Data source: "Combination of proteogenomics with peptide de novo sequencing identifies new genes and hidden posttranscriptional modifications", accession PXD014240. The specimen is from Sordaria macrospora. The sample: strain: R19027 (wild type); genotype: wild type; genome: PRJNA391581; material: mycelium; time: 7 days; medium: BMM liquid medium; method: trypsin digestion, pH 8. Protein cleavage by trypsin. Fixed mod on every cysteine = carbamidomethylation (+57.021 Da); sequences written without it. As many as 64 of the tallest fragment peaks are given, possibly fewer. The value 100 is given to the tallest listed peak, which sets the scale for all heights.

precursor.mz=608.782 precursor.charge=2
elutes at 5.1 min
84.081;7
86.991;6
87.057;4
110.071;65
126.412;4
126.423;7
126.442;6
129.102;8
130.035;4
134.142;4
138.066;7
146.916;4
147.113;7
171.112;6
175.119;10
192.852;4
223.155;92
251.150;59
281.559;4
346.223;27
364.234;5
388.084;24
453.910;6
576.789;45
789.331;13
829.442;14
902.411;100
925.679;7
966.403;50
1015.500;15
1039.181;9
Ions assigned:
  175.119 y1 +R
  966.403 y7
  251.150 b2 +HI
  364.234 b3 +L
  789.331 y6-CH4SO
  902.411 y7-CH4SO
  1015.500 y8-CH4SO
  346.223 b3-H2O
  223.155 a2
  110.071 imm H
Rank 1: HILQM[+15.9949]CQDR (prob. 90%)
Mods: oxidation on M5
Calculated monoisotopic mass: 1215.5489 Da
Intensity explained: 70%
Protein's organism: Sordaria macrospora
Order not fixed by the main ion series: H1-I2, Q4-D8